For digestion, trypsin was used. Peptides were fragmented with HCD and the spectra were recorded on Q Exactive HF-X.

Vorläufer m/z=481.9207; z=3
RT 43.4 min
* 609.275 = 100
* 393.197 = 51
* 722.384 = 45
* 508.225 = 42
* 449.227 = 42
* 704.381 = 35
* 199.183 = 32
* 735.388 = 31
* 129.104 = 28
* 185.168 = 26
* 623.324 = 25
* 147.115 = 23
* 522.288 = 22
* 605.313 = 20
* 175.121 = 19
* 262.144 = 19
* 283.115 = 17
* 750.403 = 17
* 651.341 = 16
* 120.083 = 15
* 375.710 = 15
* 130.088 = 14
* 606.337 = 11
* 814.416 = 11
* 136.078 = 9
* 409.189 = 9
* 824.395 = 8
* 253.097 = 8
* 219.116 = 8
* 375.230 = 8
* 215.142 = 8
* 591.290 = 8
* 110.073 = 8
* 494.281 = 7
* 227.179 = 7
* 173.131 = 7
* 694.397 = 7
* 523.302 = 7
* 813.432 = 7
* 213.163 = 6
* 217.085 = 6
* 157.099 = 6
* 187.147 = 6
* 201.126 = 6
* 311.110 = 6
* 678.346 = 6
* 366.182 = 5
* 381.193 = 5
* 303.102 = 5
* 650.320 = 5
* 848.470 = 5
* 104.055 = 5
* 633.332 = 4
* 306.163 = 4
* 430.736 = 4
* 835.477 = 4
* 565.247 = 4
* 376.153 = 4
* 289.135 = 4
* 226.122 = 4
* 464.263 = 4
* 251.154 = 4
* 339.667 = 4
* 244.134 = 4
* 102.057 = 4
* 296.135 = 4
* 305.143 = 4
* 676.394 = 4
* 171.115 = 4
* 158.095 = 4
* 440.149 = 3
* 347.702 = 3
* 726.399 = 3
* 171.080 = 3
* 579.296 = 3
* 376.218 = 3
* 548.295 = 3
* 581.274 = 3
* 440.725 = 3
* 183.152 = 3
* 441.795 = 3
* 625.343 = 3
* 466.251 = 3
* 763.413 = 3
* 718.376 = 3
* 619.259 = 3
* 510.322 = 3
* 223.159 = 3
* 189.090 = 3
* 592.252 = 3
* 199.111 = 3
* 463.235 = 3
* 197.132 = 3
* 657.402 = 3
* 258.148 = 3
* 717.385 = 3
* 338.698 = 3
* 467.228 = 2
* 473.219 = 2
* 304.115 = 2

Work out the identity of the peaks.
- immonium M, 104.055
- immonium H, 110.073
- a2+, 129.104
- b2+, 157.099
- y1-NH3+, 158.095
- int(TV-CO), 173.131
- y1+, 175.121
- int(VI-CO), 185.168
- int(IT-CO), 187.147
- int(TD-CO), 189.090
- int(IT-H2O), 197.132
- int(TV), 201.126
- int(VI), 213.163
- int(IT), 215.142
- int(TD), 217.085
- int(HI-CO), 223.159
- a3+, 244.134
- int(HI), 251.154
- int(DH), 253.097
- y2-NH3+, 289.135
- y5-H2O++, 296.135
- y5++, 305.143
- y2+, 306.163
- int(DHI), 366.182
- a4+, 381.193
- y3+, 393.197
- b4+, 409.189
- int(DHIT), 467.228
- y4+, 508.225
- y5-NH3+, 592.252
- b6-H2O+, 605.313
- y5+, 609.275
- b6+, 623.324
- b7-H2O+, 704.381
- b8+, 835.477

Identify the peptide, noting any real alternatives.
GVDHITVITDSMR, 99%

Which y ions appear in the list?
y1, y2, y3, y4 and y5.

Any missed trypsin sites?
Zero.